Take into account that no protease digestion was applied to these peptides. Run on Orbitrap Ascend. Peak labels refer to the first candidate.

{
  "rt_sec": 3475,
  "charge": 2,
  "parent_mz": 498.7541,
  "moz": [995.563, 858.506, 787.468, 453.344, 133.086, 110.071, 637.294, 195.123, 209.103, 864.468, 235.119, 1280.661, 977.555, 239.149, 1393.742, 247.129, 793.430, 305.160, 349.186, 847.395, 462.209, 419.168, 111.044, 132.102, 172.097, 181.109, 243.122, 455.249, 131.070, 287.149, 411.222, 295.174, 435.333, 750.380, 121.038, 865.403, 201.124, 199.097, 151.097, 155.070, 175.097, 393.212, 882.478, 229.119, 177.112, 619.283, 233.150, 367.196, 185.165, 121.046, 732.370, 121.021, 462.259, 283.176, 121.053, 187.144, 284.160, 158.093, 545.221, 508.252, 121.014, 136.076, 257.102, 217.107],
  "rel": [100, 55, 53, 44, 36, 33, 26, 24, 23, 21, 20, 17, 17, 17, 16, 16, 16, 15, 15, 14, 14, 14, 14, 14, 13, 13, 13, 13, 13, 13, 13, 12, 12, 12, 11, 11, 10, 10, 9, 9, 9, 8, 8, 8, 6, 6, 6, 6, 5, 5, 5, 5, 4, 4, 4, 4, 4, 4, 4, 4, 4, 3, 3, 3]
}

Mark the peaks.
110.071 immonium H, 132.102 y1, 217.107 b2-H2O, 229.119 y2-H2O, 235.119 b2, 247.129 y2, 508.252 b5, 619.283 b6-H2O, 637.294 b6, 732.370 b7-H2O, 750.380 b7, 847.395 b8-H2O, 865.403 b8

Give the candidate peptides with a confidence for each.
HPTTAEIDL (very strong, 99%)
Looks chimeric with: HASDRIIAL (2+, m/z 498.29): 209.103 b2, 787.468 y7, 793.430 b7, 858.506 y8, 864.468 b8